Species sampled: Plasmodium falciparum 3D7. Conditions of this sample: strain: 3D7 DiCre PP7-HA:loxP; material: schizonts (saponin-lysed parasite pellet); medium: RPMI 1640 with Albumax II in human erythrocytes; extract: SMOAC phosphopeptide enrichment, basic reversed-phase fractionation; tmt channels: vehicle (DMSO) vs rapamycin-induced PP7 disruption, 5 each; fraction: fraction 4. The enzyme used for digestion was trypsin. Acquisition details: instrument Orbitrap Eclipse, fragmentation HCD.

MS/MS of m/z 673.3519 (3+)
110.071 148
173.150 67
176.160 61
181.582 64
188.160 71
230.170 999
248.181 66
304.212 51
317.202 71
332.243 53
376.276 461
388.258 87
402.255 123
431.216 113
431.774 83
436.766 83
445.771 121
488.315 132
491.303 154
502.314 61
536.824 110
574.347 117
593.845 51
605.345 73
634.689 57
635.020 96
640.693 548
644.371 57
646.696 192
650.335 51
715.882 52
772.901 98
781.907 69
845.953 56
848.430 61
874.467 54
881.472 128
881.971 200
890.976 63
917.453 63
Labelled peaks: {"230.170": "intact tag", "317.202": "b1", "376.276": "y1", "402.255": "b3²⁺", "436.766": "b4-H2O²⁺", "445.771": "b4²⁺", "491.303": "y2", "502.314": "b5²⁺", "536.824": "b6-H3PO4²⁺", "593.845": "b8-H3PO4²⁺", "605.345": "y3", "640.693": "precursor-H3PO4³⁺", "772.901": "b11-H3PO4²⁺", "848.430": "y6", "917.453": "y7-H3PO4"}
Best hit: (+229.16)-SK(+229.16)ESLS(+79.97)GGENDK(+229.16) (95%)
Molecular formula: C73[13C]12H144N18[15N]3O32P | Calculated monoisotopic mass: 2017.0338 Da | Precursor error: +0.1 ppm | Neutral mass: 2017.034 Da